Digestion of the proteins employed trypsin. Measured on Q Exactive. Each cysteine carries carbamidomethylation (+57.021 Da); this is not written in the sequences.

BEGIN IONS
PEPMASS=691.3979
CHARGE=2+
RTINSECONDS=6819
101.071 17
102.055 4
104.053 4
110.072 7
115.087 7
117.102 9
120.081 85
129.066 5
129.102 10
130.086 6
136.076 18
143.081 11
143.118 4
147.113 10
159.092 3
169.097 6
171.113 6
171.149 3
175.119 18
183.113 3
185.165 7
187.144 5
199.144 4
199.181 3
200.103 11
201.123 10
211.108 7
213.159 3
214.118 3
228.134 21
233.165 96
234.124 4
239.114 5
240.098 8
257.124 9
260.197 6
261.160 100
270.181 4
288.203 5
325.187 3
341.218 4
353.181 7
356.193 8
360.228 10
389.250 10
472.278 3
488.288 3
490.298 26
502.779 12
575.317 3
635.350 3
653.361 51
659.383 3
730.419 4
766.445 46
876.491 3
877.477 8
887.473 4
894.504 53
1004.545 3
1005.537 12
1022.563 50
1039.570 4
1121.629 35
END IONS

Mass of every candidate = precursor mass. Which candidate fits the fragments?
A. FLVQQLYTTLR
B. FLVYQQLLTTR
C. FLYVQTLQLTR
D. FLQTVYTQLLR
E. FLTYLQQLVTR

Answer: A

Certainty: 99%
Fragment matches: {"101.07": "Imm-Q", "120.08": "Imm-F", "136.08": "Imm-Y", "175.12": "y1+", "185.17": "LV-CO internal", "213.16": "LV internal", "228.13": "VQ internal", "233.17": "a2+", "257.12": "QQ internal", "261.16": "b2+", "288.20": "y2+", "341.22": "LVQ internal", "356.19": "VQQ internal", "360.23": "b3+", "389.25": "y3+", "488.29": "b4+", "490.30": "y4+", "502.78": "y8-H2O++", "635.35": "y5-H2O+", "653.36": "y5+", "766.45": "y6+", "876.49": "y7-H2O+", "877.48": "y7-NH3+", "894.50": "y7+", "1004.55": "y8-H2O+", "1005.54": "y8-NH3+", "1022.56": "y8+", "1121.63": "y9+"}